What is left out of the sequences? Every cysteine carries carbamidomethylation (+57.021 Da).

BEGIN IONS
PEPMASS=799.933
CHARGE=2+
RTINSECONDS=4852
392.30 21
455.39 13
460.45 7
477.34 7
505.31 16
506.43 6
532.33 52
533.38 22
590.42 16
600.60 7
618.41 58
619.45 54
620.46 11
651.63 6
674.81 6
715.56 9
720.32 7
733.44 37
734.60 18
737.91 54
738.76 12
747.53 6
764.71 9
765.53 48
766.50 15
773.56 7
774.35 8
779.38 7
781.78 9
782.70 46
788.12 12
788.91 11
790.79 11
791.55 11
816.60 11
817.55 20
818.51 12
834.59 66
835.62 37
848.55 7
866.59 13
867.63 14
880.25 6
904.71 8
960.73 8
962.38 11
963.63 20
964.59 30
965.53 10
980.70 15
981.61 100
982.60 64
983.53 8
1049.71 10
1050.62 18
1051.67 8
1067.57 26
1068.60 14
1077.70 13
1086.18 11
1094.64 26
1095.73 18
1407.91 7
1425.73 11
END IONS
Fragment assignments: {"b_3": 392.30, "a_4": 477.34, "b_4": 505.31, "b_4 isotope": 506.43, "y_4": 532.33, "y_4 isotope": 533.38, "a_5": 590.42, "b_5-H2O": 600.60, "b_5": 618.41, "y_5": 619.45, "y_5 isotope": 620.46, "y_6": 733.44, "y_6 isotope": 734.60, "b_6-H2O": 747.53, "b_6": 765.53, "b_6 isotope": 766.50, "y_7": 834.59, "y_7 isotope": 835.62, "b_7-H2O": 848.55, "b_7": 866.59, "b_8-NH3 or y_8-H2O": 963.63, "y_8-NH3": 964.59, "y_8-NH3 isotope": 965.53, "b_8": 980.70, "y_8": 981.61, "y_8 isotope": 982.60, "b_9-NH3": 1050.62, "b_9-NH3 isotope": 1051.67, "b_9": 1067.57, "b_9 isotope": 1068.60, "y_9": 1094.64, "y_9 isotope": 1095.73, "b_12-NH3": 1407.91}
Proposed sequence: LYDLLFTNSPFLR (0.99)
Chemical formula: C77H115N17O20
Monoisotopic mass: 1597.8504 Da
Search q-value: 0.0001
From protein: Protein Aster-B (Gramd1b, Q80TI0)
Location: 388-400
Measured neutral mass: 1597.851 Da
Residues the ladder does not order: L1-D3, P10-R13

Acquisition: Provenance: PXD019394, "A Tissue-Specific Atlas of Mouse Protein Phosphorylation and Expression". Species sampled: Mus musculus. Experimental condition: run type: fraction series; material: brain; extract: whole proteome, in-gel tryptic digest; fraction: 5. Cleaved with trypsin. Spectra were recorded on LTQ Orbitrap using CID fragmentation. Low-resolution MS/MS; allow 0.5 m/z on fragment masses.